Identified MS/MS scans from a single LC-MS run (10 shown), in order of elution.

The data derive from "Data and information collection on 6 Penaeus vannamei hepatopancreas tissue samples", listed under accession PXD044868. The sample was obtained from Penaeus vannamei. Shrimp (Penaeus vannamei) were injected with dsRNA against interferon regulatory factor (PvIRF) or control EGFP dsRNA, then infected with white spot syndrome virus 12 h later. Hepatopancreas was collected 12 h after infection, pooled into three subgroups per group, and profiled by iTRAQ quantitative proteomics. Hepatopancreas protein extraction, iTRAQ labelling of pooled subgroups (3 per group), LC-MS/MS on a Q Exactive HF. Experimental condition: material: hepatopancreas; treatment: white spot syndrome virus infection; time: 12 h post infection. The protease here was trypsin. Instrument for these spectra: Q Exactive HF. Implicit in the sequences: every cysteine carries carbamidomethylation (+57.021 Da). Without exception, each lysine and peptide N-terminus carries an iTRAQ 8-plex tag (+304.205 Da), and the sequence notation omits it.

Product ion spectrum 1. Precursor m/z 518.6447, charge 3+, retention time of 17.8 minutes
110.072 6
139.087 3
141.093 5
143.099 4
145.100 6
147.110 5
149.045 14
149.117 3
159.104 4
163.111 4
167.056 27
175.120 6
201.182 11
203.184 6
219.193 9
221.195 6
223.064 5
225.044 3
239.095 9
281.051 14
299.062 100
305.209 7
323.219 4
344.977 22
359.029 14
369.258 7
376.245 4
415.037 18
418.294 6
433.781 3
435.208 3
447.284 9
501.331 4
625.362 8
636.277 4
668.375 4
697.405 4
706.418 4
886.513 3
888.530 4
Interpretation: KEAQAVSGR
Match confidence: 90%
Formula: C52[13C]14H116N20[15N]2O20 | Explained intensity: 4% | Order taken from the database: A3-G8
Matched peaks:
y1 175.120
b1^2 369.258
b2^2 433.781

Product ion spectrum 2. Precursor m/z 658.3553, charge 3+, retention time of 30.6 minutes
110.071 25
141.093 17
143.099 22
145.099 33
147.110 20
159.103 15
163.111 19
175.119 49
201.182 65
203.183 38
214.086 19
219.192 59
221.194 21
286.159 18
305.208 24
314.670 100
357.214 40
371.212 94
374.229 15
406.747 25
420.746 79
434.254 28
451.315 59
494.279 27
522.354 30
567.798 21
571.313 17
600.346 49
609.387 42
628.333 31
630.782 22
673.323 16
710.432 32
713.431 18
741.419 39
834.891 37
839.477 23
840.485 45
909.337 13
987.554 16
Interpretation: EHGLVFM(ox)ETSAK
Match confidence: 99%
Formula: C73[13C]14H141N21[15N]2O26S | Explained intensity: 53% | Order taken from the database: none
Matched peaks:
y1 451.315
y2 522.354
y3 609.387
y4 710.432
y5 839.477
b1 434.254
b2 571.313
b2^2 286.159
b3 628.333
b3^2 314.670
b4 741.419
b4^2 371.212
b5 840.485
b5^2 420.746
b6 987.554
b6^2 494.279
b7^2 567.798
immonium H 110.071

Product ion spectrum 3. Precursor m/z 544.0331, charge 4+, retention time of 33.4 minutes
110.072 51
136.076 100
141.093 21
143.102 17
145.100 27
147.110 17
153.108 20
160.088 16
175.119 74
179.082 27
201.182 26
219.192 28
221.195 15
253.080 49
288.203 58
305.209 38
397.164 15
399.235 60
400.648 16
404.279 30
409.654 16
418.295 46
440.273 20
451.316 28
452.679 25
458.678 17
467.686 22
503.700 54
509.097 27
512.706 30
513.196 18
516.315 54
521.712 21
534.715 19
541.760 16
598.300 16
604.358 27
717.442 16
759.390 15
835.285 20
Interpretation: IM(ox)DANIIGHEHYNVAR
Match confidence: 90%
Formula: C87[13C]7H149N28[15N]O28S | Explained intensity: 26% | Order taken from the database: M2-I6, G8-E10, H11-A15
Matched peaks:
y1 175.119
y6 759.390
y9^2 541.760
y10^2 598.300
b1 418.295
immonium H 110.072
immonium Y 136.076

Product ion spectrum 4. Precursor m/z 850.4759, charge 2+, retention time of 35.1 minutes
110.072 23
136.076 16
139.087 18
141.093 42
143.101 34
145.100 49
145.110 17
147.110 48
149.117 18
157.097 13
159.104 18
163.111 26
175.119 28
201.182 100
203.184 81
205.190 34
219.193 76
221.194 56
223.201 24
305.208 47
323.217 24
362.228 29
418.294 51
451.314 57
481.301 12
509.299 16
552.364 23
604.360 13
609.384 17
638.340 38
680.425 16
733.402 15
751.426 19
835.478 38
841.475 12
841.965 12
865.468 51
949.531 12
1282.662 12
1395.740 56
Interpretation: IGEETWGATK
Match confidence: 99%
Formula: C62[13C]14H122N18[15N]2O23 | Explained intensity: 17% | Order taken from the database: G2-E3, T5-W6, G7-A8
Matched peaks:
y1 451.314
y2 552.364
y4 680.425
y9 1282.662
b1 418.294
b3 604.360
b4 733.402
y6-H2O 949.531
parent-H2O^2 841.475
parent-NH3^2 841.965

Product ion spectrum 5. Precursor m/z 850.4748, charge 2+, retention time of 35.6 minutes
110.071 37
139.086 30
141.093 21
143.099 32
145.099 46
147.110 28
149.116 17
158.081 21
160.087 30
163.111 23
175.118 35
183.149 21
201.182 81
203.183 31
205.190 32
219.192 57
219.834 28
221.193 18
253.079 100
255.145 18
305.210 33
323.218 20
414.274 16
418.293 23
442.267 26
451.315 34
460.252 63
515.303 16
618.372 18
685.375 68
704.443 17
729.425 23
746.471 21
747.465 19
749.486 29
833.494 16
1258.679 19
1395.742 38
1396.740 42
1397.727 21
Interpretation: HGFLVVAPDTSPR
Match confidence: 90%
Formula: C70[13C]7H122N21[15N]O21 | Explained intensity: 18% | Order taken from the database: G2-D9, T10-P12
Matched peaks:
y1 175.118
y4 460.252
y12 1258.679
b1 442.267
y2-NH3 255.145
a1 414.274
a3 618.372
immonium H 110.071

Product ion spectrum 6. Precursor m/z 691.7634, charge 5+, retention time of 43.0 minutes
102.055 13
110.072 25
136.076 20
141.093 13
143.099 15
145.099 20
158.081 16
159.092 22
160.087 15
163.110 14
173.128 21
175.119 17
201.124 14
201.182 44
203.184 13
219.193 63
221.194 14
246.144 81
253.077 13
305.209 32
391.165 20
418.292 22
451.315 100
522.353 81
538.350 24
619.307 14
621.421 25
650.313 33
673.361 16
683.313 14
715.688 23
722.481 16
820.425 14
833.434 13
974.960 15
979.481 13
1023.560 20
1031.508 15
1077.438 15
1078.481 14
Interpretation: QAEAELAEAHDHINDITAQNGSLTVAK
Match confidence: 90%
Formula: C133[13C]14H240N42[15N]2O51 | Explained intensity: 32% | Order taken from the database: Q1-E5, L6-D15, T17-T24
Matched peaks:
y1 451.315
y2 522.353
y3 621.421
b5 833.434
b15^2 974.960
b15^3 650.313
b16^2 1031.508
immonium E 102.055
immonium H 110.072

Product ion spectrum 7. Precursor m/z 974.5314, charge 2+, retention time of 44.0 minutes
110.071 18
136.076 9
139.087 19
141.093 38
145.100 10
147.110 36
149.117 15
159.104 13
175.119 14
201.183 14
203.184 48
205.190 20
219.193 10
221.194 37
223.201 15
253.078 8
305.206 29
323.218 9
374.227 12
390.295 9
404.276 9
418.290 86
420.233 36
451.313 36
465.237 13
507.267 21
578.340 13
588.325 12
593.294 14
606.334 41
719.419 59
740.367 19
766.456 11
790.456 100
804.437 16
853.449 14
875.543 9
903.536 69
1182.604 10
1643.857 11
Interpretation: CGAFITLDSVEK
Match confidence: 90%
Formula: C72[13C]14H142N20[15N]2O26S | Explained intensity: 12% | Order taken from the database: G2-A3, T6-D8, S9-E11
Matched peaks:
y1 451.313
y4 766.456
b1 465.237
b3 593.294
b4 740.367
b5 853.449
b8 1182.604

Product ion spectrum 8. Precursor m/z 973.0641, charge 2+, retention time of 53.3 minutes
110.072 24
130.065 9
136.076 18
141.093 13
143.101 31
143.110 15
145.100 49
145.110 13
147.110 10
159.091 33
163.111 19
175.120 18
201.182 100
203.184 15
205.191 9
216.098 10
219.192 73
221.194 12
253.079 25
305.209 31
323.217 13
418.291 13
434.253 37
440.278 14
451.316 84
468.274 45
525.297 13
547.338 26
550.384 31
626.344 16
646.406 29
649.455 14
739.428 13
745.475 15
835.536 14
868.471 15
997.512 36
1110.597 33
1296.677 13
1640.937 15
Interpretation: YGTIEEIWVVK
Match confidence: 99%
Formula: C78[13C]14H145N19[15N]2O24 | Explained intensity: 39% | Order taken from the database: none
Matched peaks:
y1 451.316
y2 550.384
y3 649.455
y4 835.536
b1 468.274
b2 525.297
b3 626.344
b4 739.428
b5 868.471
b6 997.512
b7 1110.597
b8 1296.677
a1 440.278
immonium Y 136.076
immonium W 159.091

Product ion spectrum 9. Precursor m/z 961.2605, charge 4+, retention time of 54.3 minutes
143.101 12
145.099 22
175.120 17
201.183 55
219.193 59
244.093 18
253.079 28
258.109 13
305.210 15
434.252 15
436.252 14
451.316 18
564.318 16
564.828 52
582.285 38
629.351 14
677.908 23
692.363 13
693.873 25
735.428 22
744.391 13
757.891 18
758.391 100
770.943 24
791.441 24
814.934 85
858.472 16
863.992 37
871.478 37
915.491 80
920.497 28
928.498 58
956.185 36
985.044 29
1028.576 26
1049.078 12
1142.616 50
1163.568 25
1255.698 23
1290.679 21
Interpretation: MQQVENELDQVQEQLSVANNKLDEK
Match confidence: 90%
Formula: C142[13C]21H273N44[15N]3O56S | Explained intensity: 14% | Order taken from the database: N6-E7, L8-N19, N20-E24
Matched peaks:
y1 451.316
y6^2 677.908
b1 436.252
b2 564.318
b3 692.363
b4 791.441
b5 920.497
b7 1163.568
cleaved tag 305.210

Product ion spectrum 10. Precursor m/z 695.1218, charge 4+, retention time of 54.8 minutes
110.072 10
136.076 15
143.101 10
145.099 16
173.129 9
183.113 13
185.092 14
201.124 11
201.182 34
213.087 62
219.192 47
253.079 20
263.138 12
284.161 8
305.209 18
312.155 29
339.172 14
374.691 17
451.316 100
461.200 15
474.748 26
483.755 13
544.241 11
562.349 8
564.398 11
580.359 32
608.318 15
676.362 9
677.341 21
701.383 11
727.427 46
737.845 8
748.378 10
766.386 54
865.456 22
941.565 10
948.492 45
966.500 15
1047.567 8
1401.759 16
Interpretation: SSESAVTVPDVPSFETLFEK
Match confidence: 90%
Formula: C111[13C]14H197N27[15N]2O41 | Explained intensity: 66% | Order taken from the database: S1-E3, S4-A5, V8-V11, P12-E15, T16-L17
Matched peaks:
y1 451.316
y2 580.359
y3 727.427
y5 941.565
y9 1401.759
y9^2 701.383
b3 608.318
b5 766.386
b6 865.456
b7 966.500
y2-H2O 562.349
b4-H2O 677.341
b5-H2O 748.378
b7-H2O 948.492
b8-H2O 1047.567
int. VT-CO 173.129
int. VT-H2O 183.113
int. PS 185.092
int. VT 201.124
int. PD 213.087
int. VPS 284.161
int. VPD 312.155
int. PSFE 461.200